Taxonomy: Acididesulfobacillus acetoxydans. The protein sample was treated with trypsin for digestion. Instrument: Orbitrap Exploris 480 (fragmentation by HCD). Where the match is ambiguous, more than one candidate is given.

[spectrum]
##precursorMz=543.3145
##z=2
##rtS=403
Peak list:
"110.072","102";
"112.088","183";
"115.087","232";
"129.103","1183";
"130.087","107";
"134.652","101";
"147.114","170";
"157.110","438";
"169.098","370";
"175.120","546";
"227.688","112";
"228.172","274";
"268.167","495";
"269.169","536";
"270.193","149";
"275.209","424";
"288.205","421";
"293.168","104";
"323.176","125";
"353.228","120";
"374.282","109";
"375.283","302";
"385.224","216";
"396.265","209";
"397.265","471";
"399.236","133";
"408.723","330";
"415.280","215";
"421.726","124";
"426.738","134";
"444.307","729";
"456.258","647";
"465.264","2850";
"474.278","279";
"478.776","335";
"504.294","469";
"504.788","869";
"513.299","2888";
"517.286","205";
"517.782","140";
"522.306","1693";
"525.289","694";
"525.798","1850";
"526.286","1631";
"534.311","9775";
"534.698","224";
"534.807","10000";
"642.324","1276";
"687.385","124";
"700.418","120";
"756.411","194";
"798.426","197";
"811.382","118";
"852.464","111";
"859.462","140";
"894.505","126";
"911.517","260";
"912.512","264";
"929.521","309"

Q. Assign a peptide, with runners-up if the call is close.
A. RLEQDRLR
Assignment confidence: 99%
Alternative assignments: none

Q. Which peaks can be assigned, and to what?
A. 112.088 -> R-NH3 immonium | 157.110 -> y_1-H2O | 175.120 -> y_1 | 270.193 -> b_2 | 288.205 -> y_2 | 385.224 -> int(DRL) | 399.236 -> b_3 | 408.723 -> y_6²⁺ | 444.307 -> y_3 | 456.258 -> b_7²⁺ | 465.264 -> y_7²⁺ | 534.311 -> precursor-H2O²⁺ | 534.807 -> precursor-NH3²⁺ | 642.324 -> b_5 | 687.385 -> y_5 | 798.426 -> b_6 | 911.517 -> b_7 | 929.521 -> y_7

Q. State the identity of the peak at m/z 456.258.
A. m/z 456.258 represents b_7²⁺, namely the first 7 residues (RLEQDRL), charge 2+.

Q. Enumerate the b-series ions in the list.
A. b2, b3, b5, b6 and b7.